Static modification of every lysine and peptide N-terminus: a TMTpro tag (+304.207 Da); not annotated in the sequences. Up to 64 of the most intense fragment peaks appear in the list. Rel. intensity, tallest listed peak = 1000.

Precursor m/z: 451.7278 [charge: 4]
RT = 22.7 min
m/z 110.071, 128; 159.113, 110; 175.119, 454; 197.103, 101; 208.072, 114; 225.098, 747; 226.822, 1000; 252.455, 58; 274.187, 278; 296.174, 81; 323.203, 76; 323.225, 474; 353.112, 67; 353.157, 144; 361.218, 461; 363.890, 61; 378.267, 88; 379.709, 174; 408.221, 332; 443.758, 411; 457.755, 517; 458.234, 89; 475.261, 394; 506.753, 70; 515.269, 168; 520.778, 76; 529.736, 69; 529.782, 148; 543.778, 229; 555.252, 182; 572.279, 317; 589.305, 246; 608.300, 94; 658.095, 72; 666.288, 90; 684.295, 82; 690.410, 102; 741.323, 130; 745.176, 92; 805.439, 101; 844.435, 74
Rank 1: SHQTGVN[+0.9840]GENNSVR
Probability: 98%
Runners-up: n/a
Modified residues: deamidation on N7
Calculated mass: 1802.8832 Da
Mass error: -0.6 ppm
Intensity explained: 45%
Bonds covered: 10 of 13
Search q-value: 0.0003
Order not shown by the fragments: S1-T4
Assignments:
175.12: y1
274.19: y2
361.22: y3
475.26: y4
589.31: y5
379.71: b4 2+
408.22: b5 2+
457.76: b6 2+
515.27: b7 2+
543.78: b8 2+
608.30: b9 2+
458.23: y4-NH3
572.28: y5-NH3
506.75: b7-NH3 2+
110.07: H immonium

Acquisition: Digestion protease: trypsin. The mass spectrometer was Orbitrap Fusion Lumos.